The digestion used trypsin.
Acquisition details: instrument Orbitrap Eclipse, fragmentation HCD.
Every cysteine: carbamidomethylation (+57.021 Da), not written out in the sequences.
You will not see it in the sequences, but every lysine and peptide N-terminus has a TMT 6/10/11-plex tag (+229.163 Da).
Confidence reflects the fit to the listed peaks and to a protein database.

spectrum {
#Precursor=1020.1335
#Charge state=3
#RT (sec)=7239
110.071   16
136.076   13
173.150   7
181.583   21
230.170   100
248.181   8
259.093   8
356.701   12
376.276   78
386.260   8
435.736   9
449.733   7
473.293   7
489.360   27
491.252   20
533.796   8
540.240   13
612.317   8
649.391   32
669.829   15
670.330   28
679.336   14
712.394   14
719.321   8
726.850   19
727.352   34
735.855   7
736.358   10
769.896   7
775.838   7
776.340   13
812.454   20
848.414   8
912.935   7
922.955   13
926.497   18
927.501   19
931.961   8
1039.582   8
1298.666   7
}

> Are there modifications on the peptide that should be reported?
Yes, it has phosphorylation on S4 and phosphorylation on T7.

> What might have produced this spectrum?
ERQS(ph)GET(ph)LEDNIEEINYCIK
Match confidence: secure, 99%
Next best: none

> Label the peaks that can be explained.
imm. Y	136.076
tag ion	230.170
b4-H3PO4++	356.701
y1	376.276
b6-H3PO4++	449.733
y2	489.360
b7-H3PO4++	540.240
y3	649.391
b4-H3PO4	712.394
b11-H3PO4++	775.838
b11-H3PO4++ iso1	776.340
y4	812.454
y5	926.497
y5 iso1	927.501
y6	1039.582

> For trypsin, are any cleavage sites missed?
The peptide has 1, after R2.

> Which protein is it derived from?
Uncharacterized protein (PF3D7_1016000, Q8IJN6), residues 9 to 28.